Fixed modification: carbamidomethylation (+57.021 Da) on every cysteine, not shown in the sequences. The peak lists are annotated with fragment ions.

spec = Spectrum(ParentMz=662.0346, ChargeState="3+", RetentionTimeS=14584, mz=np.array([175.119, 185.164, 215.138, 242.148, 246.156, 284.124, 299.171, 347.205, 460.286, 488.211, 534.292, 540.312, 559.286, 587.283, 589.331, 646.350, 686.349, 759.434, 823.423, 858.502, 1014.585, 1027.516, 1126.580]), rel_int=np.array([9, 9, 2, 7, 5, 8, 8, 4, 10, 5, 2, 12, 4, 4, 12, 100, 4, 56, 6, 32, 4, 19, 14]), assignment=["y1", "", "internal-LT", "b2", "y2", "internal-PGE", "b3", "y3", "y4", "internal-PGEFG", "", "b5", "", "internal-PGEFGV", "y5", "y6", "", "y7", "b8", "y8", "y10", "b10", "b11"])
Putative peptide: LQGLQPGEFGVVIGELTAR
Conf.: very high
Other possibilities: n/a
Modified residues: none; Monoisotopic mass: 1983.0789 Da; Precursor mass error: +1.5 ppm; Bonds covered: 14 of 18; Protein match: Lipoprotein releasing system, permease protein (lolE, Q88KY3); Species: Pseudomonas putida; Precursor neutral mass: 1983.082 Da; Residues whose order the peaks leave open: L1-Q2, L4-Q5, P6-E8

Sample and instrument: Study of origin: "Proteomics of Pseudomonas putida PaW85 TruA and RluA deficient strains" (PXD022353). Organism(s): Pseudomonas putida KT2440. The sample: strain: PaW85 (KT2440 isogenic); material: whole cells; genotype: wild type; medium: M9 glucose + casamino acids; time: mid-log phase. The proteins were cleaved with trypsin. MS instrument: LTQ Orbitrap XL.